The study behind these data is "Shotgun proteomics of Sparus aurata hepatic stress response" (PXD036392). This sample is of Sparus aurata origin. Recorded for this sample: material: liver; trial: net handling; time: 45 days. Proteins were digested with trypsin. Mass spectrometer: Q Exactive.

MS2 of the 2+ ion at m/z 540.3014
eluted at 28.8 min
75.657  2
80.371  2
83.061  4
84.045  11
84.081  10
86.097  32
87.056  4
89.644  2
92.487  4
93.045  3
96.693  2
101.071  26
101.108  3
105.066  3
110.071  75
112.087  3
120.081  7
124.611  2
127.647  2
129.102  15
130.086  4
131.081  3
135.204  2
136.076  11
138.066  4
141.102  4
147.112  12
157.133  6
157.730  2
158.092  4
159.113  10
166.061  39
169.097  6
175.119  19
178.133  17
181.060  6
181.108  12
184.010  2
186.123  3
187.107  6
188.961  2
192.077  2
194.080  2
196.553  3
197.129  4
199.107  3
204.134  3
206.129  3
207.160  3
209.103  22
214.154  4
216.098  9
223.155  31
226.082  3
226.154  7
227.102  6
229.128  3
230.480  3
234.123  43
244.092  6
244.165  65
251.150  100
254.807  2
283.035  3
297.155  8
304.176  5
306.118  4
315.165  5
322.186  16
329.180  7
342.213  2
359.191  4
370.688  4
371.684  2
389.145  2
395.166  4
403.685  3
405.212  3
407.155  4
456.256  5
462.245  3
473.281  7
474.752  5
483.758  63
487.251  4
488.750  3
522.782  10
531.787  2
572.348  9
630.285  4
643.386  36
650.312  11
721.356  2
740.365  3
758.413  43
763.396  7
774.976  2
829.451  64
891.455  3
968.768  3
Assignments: 175.119 y1+ | 473.281 y4+ | 572.348 y5+ | 643.386 y6+ | 758.413 y7+ | 829.451 y8+ | 483.758 y9++ | 251.150 b2+ | 322.186 b3+ | 721.356 b7+ | 158.092 y1-NH3+ | 229.128 y2-NH3+ | 342.213 y3-NH3+ | 456.256 y4-NH3+ | 474.752 y9-H2O++ | 304.176 b3-H2O+ | 223.155 a2+ | 531.787 prec-NH3++ | 181.108 internal-HA-CO | 209.103 internal-HA | 395.166 internal-HADA | 86.097 immonium L/I | 87.056 immonium N | 110.071 immonium H | 112.087 immonium R-NH3
Putative peptide: LHADAVNLAR, very high, 99%
Modified residues: none | Mass error: -0.1 ppm | Share of listed intensity explained: 53% | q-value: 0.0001 | Precursor neutral mass: 1078.588 Da
Probably co-isolated: VSQLYQDPK (2+), giving 147.112 y1+ | 187.107 b2+ | 244.165 y2+ | 315.165 b3+ | 359.191 y3+ | 487.251 y4+ | 650.312 y5+ | 763.396 y6+ | 891.455 y7+